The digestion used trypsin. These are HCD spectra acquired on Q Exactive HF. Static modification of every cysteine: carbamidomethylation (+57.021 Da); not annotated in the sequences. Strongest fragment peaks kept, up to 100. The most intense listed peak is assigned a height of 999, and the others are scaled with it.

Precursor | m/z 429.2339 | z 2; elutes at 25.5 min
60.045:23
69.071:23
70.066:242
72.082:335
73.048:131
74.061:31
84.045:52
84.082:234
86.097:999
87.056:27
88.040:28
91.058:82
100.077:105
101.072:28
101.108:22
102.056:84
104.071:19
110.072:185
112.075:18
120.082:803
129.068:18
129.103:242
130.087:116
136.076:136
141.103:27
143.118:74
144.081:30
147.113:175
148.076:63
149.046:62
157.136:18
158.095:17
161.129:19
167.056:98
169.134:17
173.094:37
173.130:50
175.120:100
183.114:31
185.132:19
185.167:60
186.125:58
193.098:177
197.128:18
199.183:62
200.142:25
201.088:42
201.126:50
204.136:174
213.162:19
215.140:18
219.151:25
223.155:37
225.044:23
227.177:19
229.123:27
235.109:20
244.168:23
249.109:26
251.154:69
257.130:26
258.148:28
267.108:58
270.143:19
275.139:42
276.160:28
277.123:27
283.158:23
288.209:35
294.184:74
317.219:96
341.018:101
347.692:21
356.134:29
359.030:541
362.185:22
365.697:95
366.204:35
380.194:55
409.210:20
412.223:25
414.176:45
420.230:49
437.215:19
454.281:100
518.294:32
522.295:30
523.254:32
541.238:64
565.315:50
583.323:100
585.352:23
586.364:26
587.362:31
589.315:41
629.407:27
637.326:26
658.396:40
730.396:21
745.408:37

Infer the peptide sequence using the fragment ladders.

At charge 2+, a precursor m/z of 429.2339 gives a neutral mass of 856.453 Da.

The y series is read from the C-terminus and starts from water plus a proton (19.018):
y1 147.113: +128.095 = K
y2 204.136: +57.023 = G
y3 317.219: +113.083 = L/I
y4 454.281: +137.062 = H
y5 583.323: +129.042 = E
y6 730.396: +147.073 = F
Last y ion to MH+: 127.06 = V with the terminal +27.99

The b series goes from the N-terminus, and its starting value is a proton (1.007):
b2 275.139: +274.132 = possibly H + H
b4 541.238: +266.099 = a gap that may be E + H (this step gives no order)
From the final b ion to the whole peptide (MH+ minus water): 298.21 = a stretch of undetermined residues

Assigned peptide [Formyl]-VFEHIGK, theoretical mass 856.444 Da. These steps cannot tell L from I.

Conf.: high
Identified fragments: V immonium at 72.08, E-H2O immonium at 84.05, K-NH3 immonium at 84.08, L/I immonium at 86.10, a(1) at 100.08, K immonium at 101.11, E immonium at 102.06, H immonium at 110.07, F immonium at 120.08, y(1)-H2O at 129.10, y(1)-NH3 at 130.09, y(1) at 147.11, y(2)-H2O at 186.13, y(2) at 204.14, b(2)-H2O at 257.13, int(EH) at 267.11, b(2) at 275.14, y(5)-H2O++ at 283.16, y(3) at 317.22, int(EHI-H2O) at 362.19, y(6)++ at 365.70, int(EHI) at 380.19, int(FEH) at 414.18, precursor-H2O++ at 420.23, int(EHIG) at 437.22, y(4) at 454.28, b(4) at 541.24, y(5)-H2O at 565.32, y(5) at 583.32, y(6) at 730.40